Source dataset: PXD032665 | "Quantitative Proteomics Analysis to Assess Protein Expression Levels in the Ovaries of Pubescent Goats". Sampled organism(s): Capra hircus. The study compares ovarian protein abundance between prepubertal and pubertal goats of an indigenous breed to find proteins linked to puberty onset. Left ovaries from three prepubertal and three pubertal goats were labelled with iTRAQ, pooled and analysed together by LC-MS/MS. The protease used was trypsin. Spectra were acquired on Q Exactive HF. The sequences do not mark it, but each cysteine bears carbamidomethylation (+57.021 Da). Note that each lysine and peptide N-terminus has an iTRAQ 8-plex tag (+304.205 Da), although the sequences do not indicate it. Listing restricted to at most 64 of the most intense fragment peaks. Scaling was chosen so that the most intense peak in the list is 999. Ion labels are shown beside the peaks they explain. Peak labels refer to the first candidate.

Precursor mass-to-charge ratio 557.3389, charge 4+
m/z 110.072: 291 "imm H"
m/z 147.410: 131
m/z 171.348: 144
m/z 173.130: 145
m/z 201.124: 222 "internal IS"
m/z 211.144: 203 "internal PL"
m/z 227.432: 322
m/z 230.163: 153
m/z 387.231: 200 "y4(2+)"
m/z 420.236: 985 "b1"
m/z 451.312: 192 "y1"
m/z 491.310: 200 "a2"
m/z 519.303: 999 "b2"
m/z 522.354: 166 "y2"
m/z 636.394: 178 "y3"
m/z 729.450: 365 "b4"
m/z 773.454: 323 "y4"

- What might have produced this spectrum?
  DVPLISLANILHNAK
Confidence in the match: near certain

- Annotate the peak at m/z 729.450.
  m/z 729.450 represents b4, namely the first 4 residues (DVPL), charge 1+.

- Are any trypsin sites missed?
  The peptide contains none.

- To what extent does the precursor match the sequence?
  The error is -4.1 ppm, given a calculated m/z of 557.3412.